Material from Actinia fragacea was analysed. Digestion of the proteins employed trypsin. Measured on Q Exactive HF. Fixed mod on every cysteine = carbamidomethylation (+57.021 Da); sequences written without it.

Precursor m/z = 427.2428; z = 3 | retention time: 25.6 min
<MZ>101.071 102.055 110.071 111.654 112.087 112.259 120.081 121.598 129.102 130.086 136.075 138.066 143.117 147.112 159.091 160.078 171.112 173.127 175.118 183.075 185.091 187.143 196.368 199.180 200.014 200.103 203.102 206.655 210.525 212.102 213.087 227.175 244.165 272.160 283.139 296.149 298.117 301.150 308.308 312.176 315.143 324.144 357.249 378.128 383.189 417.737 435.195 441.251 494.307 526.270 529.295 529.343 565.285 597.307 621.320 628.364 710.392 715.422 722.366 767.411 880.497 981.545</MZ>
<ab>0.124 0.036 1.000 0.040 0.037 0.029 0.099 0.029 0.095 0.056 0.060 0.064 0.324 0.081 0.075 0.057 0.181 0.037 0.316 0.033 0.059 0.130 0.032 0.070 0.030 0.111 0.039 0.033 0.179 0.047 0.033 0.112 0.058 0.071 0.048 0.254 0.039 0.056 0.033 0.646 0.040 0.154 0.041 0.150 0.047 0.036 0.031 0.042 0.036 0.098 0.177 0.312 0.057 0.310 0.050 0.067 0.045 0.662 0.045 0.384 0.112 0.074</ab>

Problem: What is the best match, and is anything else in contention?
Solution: VAQTIGIAVDHR (almost certain)

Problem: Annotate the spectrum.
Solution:
imm. H 110.071
y2 312.176
y7 767.411
a2 143.117
y1 175.118
y5 597.307
b2 171.112
imm. Q 101.071
y8 880.497
int AQ 200.103
y4 526.270
y9 981.545
int TIG 272.160
int AQT 301.150
int AQT-H2O 283.139
b4-NH3 383.189
y6 710.392
imm. R-NH3 112.087

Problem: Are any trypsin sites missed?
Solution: None were missed.

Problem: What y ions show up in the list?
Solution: y1, y2, y4, y5, y6, y7, y8 and y9.

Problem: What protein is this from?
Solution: 60S ribosomal protein L13 (LOC116297837, A0A6P8I3C7, Actinia tenebrosa), residues 90 to 101.